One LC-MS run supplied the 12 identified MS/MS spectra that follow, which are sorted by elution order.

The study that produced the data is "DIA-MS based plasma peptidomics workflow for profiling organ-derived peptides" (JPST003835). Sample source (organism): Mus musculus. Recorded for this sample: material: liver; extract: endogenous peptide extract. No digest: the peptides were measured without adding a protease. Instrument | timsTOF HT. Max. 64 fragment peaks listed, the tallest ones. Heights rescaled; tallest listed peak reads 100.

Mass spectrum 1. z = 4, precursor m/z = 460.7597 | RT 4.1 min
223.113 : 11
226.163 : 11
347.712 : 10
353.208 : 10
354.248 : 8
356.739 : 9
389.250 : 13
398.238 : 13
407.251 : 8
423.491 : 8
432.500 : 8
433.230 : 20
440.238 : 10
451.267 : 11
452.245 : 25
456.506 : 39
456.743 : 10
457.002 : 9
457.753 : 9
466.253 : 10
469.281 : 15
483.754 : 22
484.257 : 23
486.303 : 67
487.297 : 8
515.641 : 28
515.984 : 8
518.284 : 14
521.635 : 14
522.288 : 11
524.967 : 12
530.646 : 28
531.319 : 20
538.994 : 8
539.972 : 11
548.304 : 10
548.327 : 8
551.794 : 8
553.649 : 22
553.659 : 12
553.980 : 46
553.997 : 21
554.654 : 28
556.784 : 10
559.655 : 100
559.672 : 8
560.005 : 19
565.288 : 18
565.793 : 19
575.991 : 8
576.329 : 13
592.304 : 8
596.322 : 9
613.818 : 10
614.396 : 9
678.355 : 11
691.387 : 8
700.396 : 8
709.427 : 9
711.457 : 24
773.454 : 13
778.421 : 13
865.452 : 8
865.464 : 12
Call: YSSKRKYDTPKPKKN
Probability correct: 90%
Chemical formula: C82H134N24O24; Taxon: Mus musculus; Measured neutral mass: 1839.010 Da
Labelled peaks: 389.25 y3, 486.30 y4, 614.40 y5, 711.46 y6, 530.65 y13+++, 559.66 y14+++, 565.29 b9++, 613.82 b10++, 452.25 b11+++, 469.28 y4-NH3, 347.71 y6-NH3++, 398.24 y7-NH3++, 556.78 b9-NH3++, 223.11 a2, 456.51 parent-NH3++++, 565.79 b9++ isotope

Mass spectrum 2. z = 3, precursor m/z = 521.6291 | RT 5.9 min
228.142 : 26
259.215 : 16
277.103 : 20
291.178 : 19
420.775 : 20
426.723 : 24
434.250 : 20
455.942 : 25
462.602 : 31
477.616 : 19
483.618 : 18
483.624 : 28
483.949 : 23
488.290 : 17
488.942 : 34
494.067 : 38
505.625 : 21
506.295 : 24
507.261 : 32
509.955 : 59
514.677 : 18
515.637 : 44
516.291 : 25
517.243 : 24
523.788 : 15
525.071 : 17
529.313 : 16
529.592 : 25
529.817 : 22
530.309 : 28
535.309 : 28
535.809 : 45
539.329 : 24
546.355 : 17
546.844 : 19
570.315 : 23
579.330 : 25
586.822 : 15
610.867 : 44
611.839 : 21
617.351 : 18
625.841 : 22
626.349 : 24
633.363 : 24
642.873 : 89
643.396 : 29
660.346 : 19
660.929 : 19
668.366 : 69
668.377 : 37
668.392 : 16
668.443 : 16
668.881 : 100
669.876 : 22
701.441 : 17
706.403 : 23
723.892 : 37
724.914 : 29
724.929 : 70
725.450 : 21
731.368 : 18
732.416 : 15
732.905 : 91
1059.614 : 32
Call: VQLKRSKNDSKPY
Probability correct: 90%
Chemical formula: C68H115N21O21; Measured neutral mass: 1561.865 Da
Labelled peaks: 611.84 y10++, 668.38 y11++, 732.42 y12++, 420.78 b7++, 535.31 b9++, 642.87 b11++, 723.89 y12-NH3++, 570.32 b10-NH3++

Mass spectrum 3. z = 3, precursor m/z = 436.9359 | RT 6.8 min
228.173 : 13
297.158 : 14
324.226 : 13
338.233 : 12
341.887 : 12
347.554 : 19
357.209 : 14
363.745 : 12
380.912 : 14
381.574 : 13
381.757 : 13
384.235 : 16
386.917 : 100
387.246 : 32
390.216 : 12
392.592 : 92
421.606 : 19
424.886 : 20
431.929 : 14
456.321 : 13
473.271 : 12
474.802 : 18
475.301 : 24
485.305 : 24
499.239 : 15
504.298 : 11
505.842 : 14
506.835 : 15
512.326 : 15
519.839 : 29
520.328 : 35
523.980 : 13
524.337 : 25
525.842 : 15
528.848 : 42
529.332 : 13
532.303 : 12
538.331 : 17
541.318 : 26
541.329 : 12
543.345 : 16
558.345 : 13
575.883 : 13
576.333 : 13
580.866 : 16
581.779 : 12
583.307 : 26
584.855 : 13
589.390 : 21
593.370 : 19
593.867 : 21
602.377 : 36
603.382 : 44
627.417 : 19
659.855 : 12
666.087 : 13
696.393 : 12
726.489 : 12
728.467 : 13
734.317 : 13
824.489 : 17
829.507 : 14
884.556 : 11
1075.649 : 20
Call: KVKEKLKTTFS
Probability correct: 99%
Chemical formula: C60H105N15O17; Taxon: Mus musculus; Measured neutral mass: 1307.786 Da
Labelled peaks: 583.31 y5, 696.39 y6, 824.49 y7, 541.32 y9++, 228.17 b2, 485.31 b4, 726.49 b6, 363.75 b6++, 528.85 b9++, 602.38 b10++, 532.30 y9-H2O++, 519.84 b9-H2O++, 520.33 b9-NH3++, 593.37 b10-H2O++, 593.87 b10-NH3++

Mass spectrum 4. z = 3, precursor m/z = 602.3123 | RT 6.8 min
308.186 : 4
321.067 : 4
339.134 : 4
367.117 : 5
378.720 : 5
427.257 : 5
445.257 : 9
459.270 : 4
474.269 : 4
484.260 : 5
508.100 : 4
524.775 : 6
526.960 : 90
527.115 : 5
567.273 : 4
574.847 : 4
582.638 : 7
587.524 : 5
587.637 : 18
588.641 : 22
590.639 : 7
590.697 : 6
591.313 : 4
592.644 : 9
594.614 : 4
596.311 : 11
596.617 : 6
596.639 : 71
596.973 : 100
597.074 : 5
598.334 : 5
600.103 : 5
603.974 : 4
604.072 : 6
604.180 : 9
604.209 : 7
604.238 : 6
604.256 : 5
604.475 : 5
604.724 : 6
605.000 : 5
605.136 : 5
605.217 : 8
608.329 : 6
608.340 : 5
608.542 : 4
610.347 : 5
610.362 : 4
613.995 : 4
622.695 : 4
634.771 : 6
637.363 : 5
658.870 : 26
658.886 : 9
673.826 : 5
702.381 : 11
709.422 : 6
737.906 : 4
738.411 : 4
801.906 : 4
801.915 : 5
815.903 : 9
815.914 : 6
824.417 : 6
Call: (pyro)-QDSASPIRNTHRGQVR
Probability correct: 90%
Chemical formula: C73H121N29O25; Taxon: Mus musculus; Measured neutral mass: 1803.915 Da
Labelled peaks: 459.27 y4, 308.19 y5++, 484.26 y8++, 673.83 b12++, 815.90 b15++, 598.33 y5-NH3, 658.87 y11-NH3++, 702.38 y12-NH3++, 737.91 y13-NH3++, 596.31 parent-H2O+++, 596.64 parent-NH3+++, 596.97 parent-NH3+++ isotope, 738.41 y13-NH3++ isotope

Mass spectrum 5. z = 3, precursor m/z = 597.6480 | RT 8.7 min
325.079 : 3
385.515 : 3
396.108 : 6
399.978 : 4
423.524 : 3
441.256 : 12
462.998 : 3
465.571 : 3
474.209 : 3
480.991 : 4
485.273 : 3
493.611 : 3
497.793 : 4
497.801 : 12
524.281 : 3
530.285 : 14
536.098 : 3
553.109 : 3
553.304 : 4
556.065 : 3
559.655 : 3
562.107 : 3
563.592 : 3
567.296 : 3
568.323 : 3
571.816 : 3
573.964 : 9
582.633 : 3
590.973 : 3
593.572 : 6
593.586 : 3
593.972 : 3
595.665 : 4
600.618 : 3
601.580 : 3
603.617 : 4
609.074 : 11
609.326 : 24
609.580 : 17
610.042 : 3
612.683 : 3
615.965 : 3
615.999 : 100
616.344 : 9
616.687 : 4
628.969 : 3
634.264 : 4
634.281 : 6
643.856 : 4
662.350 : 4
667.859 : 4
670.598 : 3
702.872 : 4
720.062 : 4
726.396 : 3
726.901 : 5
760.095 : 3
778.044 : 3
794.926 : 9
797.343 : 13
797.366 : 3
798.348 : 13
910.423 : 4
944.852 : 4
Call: AMHKATKLLYESRDQ
Probability correct: 90%
Chemical formula: C77H127N23O24S; Taxon: Mus musculus; Measured neutral mass: 1789.922 Da
Labelled peaks: 634.28 y5, 797.34 y6, 910.42 y7, 662.35 y11++, 726.40 y12++, 794.93 y13++, 530.29 y13+++, 573.96 y14+++, 441.26 b8++, 497.79 b9++, 643.86 b11++, 567.30 y9-H2O++, 726.90 y12++ isotope, 798.35 y6 isotope

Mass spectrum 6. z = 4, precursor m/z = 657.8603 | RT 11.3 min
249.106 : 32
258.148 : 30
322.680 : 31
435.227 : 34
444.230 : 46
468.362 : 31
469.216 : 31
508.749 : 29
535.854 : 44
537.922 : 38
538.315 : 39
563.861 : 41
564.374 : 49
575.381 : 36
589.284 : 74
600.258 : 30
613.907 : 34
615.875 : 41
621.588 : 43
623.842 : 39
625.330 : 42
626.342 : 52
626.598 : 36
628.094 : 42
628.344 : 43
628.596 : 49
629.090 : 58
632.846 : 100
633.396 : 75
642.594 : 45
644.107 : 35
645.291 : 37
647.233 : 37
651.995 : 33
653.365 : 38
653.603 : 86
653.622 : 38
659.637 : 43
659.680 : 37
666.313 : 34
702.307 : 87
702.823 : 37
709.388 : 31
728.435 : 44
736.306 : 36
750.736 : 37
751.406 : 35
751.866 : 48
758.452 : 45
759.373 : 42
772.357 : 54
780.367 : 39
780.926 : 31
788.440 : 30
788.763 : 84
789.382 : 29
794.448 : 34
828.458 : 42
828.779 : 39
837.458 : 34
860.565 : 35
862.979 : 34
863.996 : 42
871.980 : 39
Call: GAHIKHNEETGDNVGPLIIKKKET
Probability correct: 99%
Chemical formula: C114H190N34O37; Taxon: Mus musculus; Measured neutral mass: 2627.412 Da
Labelled peaks: 249.11 y2, 633.40 y5, 563.86 y10++, 538.32 y15+++, 750.74 y20+++, 788.44 y21+++, 322.68 b6++, 444.23 b8++, 508.75 b9++, 645.29 b12++, 702.31 b13++, 751.87 b14++, 780.37 b15++, 751.41 b21+++, 862.98 y16-NH3++, 626.34 b6-H2O, 435.23 b8-H2O++, 653.37 parent-H2O++++, 653.60 parent-NH3++++

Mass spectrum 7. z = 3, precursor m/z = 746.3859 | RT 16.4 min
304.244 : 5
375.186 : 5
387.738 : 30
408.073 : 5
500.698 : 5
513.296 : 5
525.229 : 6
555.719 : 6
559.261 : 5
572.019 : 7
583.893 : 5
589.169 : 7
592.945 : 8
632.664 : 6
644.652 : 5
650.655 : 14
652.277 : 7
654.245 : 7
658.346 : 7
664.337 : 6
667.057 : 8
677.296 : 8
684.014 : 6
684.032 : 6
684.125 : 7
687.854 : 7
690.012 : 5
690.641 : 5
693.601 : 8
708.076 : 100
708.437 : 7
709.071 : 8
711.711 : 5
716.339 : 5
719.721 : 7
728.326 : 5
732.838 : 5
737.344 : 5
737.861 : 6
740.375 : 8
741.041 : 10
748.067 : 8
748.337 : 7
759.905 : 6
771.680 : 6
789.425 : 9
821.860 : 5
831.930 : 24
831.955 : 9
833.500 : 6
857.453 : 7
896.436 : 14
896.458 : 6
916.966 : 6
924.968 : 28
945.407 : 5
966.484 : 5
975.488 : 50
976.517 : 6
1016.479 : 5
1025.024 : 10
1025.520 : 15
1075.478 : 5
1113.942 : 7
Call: STVTGESGSADTVRDPRGFAVK
Probability correct: 90%
Chemical formula: C93H153N29O35; Taxon: Mus musculus; Measured neutral mass: 2236.136 Da
Labelled peaks: 387.74 y7++, 759.91 y14++, 831.93 y16++, 896.46 y17++, 924.97 y18++, 975.49 y19++, 1025.02 y20++, 966.48 y19-H2O++, 740.38 parent-H2O+++, 1025.52 y20++ isotope

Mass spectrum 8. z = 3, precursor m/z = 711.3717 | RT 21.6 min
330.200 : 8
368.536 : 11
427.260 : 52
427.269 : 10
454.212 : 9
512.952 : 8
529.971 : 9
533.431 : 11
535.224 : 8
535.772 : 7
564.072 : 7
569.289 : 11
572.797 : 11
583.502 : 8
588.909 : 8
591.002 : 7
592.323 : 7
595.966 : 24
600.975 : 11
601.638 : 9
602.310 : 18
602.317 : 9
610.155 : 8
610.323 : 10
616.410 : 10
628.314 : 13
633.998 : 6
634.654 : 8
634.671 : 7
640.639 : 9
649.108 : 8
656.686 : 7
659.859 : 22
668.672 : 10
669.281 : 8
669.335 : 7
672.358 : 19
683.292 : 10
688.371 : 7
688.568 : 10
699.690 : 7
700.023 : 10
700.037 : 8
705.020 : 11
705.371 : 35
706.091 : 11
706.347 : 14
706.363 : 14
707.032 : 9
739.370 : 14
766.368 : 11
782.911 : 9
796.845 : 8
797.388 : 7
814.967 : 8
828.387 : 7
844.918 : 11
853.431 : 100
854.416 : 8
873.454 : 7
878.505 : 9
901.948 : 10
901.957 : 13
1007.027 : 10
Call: ASKARDDYKALVGSENPPLT
Probability correct: 90%
Chemical formula: C92H150N26O32; Taxon: Mus musculus; Measured neutral mass: 2131.093 Da
Labelled peaks: 330.20 y3, 427.26 y4, 454.21 b8++, 610.32 b11++, 659.86 b12++, 688.37 b13++, 853.43 b16++, 901.96 b17++, 1007.03 b19++, 739.37 y7-H2O, 844.92 b16-NH3++, 705.37 parent-H2O+++

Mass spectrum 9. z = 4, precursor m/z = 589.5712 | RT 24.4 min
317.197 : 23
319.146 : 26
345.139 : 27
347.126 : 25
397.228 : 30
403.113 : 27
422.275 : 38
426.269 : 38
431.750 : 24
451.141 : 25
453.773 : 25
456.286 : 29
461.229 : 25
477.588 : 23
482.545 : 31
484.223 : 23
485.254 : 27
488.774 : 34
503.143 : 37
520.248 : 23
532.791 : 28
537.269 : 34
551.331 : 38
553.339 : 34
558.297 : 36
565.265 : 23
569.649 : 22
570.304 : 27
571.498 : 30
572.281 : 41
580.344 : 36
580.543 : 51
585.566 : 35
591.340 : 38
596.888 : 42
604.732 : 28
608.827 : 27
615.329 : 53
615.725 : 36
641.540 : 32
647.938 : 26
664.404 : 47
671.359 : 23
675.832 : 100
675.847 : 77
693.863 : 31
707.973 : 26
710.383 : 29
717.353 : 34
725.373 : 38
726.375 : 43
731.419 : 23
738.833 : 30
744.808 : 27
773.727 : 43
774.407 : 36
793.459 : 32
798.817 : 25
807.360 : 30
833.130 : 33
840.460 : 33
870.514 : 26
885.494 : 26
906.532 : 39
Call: KTQDPAKAPNSPDVLEIEFKK
Probability correct: 90%
Chemical formula: C105H171N27O34; Taxon: Mus musculus; Measured neutral mass: 2354.256 Da
Labelled peaks: 422.28 y3, 664.40 y5, 793.46 y6, 397.23 y6++, 906.53 y7, 453.77 y7++, 840.46 b8, 675.83 b13++, 725.37 b14++

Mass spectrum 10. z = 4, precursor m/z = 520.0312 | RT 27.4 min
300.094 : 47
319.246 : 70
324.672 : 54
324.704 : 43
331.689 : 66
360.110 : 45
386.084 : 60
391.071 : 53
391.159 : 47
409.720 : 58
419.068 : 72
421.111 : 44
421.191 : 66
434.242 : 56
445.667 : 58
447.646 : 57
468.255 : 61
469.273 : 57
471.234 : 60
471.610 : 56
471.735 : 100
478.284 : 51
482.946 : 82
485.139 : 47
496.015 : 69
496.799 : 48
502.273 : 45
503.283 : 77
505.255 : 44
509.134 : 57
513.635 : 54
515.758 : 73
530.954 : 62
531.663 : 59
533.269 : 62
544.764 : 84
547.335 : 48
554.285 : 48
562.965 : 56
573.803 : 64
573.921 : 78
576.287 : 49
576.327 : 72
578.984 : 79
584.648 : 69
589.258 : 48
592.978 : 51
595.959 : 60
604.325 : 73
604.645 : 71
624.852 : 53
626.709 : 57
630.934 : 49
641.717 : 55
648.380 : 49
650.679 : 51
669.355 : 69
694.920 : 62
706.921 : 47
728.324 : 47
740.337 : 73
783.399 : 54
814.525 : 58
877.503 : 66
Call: GARGYVAHEFILDTRPFK
Probability correct: 90%
Chemical formula: C96H145N27O25; Taxon: Mus musculus; Measured neutral mass: 2076.096 Da
Labelled peaks: 547.34 y4, 648.38 y5, 468.26 y11+++, 505.26 b5, 604.33 b6, 471.23 b9++, 544.76 b10++, 562.97 b15+++, 576.33 a6

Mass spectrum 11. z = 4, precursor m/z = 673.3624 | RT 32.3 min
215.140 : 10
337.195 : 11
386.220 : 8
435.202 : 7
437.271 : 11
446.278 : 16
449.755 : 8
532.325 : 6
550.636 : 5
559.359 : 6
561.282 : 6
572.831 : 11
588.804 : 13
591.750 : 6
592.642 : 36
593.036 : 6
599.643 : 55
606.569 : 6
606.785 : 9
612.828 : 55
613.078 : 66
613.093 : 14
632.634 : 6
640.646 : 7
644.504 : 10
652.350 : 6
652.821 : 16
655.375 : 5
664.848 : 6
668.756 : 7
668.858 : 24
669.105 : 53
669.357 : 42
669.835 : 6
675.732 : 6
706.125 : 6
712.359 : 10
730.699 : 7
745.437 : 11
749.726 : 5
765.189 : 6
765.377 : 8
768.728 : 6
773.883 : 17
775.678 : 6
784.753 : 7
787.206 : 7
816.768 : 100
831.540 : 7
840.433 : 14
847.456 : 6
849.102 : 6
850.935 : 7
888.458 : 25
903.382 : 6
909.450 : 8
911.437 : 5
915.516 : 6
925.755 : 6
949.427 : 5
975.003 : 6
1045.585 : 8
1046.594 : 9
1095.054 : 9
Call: ELPGRKYAPGYNAEVGDKWIWLK
Probability correct: 90%
Chemical formula: C127H188N32O33; Taxon: Mus musculus; Measured neutral mass: 2689.420 Da
Labelled peaks: 446.28 y3, 559.36 y4, 745.44 y5, 437.27 y6++, 1045.59 y8, 572.83 y9++, 888.46 y15++, 592.64 y15+++, 816.77 y21+++, 612.83 y21++++, 915.52 b8, 773.88 b14++, 909.45 b17++, 664.85 b12-H2O++, 765.38 b14-NH3++, 215.14 a2, 668.86 parent-H2O++++, 669.11 parent-NH3++++, 613.08 y21++++ isotope, 669.36 parent-NH3++++ isotope, 1046.59 y8 isotope

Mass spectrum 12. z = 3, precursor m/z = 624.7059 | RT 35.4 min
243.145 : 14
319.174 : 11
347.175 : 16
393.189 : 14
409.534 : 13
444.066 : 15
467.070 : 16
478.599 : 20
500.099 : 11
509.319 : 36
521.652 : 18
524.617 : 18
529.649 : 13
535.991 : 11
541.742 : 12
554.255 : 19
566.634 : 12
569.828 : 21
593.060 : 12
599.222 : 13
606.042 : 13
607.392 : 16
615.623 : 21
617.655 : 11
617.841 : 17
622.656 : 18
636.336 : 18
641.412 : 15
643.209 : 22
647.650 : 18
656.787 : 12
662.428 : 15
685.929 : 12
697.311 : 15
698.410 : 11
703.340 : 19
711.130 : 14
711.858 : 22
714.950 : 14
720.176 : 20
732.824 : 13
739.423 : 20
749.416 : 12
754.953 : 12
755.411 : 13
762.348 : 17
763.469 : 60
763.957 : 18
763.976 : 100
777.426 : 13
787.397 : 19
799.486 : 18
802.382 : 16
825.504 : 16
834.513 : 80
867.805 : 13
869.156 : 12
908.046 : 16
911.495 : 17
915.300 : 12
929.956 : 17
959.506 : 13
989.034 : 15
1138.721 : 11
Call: GFAAPFFIVRHQLLKK
Probability correct: 90%
Chemical formula: C92H142N24O18; Taxon: Mus musculus; Measured neutral mass: 1871.096 Da
Labelled peaks: 641.41 y10++, 714.95 y11++, 763.47 y12++, 834.51 y14++, 908.05 y15++, 347.18 b4, 754.95 y12-NH3++, 763.98 y12++ isotope